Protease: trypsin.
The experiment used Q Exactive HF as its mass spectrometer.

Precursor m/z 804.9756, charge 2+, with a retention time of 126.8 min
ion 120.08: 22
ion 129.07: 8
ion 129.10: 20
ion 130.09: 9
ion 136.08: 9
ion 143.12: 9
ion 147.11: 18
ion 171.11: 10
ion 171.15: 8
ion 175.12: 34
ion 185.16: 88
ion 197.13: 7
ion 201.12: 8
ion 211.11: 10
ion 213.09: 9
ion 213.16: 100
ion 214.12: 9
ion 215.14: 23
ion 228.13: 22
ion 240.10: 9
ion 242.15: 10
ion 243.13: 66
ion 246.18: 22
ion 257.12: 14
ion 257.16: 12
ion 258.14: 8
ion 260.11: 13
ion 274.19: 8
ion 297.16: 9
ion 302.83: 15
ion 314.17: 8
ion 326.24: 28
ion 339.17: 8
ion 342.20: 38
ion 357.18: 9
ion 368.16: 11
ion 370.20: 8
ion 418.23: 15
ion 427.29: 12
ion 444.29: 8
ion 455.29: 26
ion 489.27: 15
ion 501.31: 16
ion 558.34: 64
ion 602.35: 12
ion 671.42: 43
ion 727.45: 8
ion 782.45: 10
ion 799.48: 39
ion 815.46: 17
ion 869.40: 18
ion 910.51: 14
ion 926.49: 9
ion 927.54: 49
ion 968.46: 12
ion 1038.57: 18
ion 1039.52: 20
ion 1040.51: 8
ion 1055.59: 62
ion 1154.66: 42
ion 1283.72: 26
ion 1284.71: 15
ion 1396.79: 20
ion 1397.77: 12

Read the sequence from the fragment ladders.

The precursor ion (m/z 804.9756, charge 2+) has a neutral mass of 1607.937 Da.

From a start of water plus a proton (19.018), the y ions read from the C-terminal end:
y1 175.12: +156.10 = R
y2 274.19: +99.07 = V
y4 444.29: +170.10 = a mass that would fit A + V, or G + L/I
y5 501.31: +57.02 = G
y6 558.34: +57.03 = G
y7 671.42: +113.08 = L/I
y8 799.48: +128.06 = Q
y9 927.54: +128.06 = Q
y10 1055.59: +128.05 = Q
y11 1154.66: +99.07 = V
y12 1283.72: +129.06 = E
y13 1396.79: +113.07 = L/I
The whole peptide (MH+) lies 212.15 above the last y ion, matching a mass that would fit L/I + V

b series (read from the N-terminus; start 1.007, a proton):
b2 213.16: +212.15 = a mass that would fit L/I + V
b3 326.24: +113.08 = L/I
b4 455.29: +129.05 = E

Together the steps give [212.15 Da]LEVQQQLGG[170.10 Da]VR, with each open stretch written as its mass. L is written for L/I.

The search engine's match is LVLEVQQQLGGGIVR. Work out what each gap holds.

212.15: LV, 212.152 by calculation
170.10: GI, 170.106 by calculation
Whole peptide: calculated 1607.936 Da, measured 1607.937.

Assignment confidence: near certain, 99%
What each peak is: 143.12: int(LG-CO) | 171.11: int(LG) | 175.12: y1 | 185.16: a2 | 213.16: b2 | 215.14: int(LE-CO) | 228.13: int(VQ) | 242.15: int(QL) | 243.13: int(LE) | 257.12: int(QQ) | 257.16: y2-NH3 | 274.19: y2 | 326.24: b3 | 339.17: int(EVQ-H2O) | 342.20: int(VLE) | 357.18: int(EVQ) | 427.29: a4 | 444.29: y4 | 455.29: b4 | 501.31: y5 | 558.34: y6 | 671.42: y7 | 782.45: y8-NH3 | 799.48: y8 | 910.51: y9-NH3 | 927.54: y9 | 1038.57: y10-NH3 | 1055.59: y10 | 1154.66: y11 | 1283.72: y12 | 1396.79: y13
Likely interfering peptide: KDVNPDEAVAMGAAVQGGVLAGDVK (3+, m/z 804.41): 147.11: y1 | 246.18: y2 | 418.23: y4 | 489.27: y5 | 602.35: y6 | 815.46: y9 | 869.40: b8 | 968.46: b9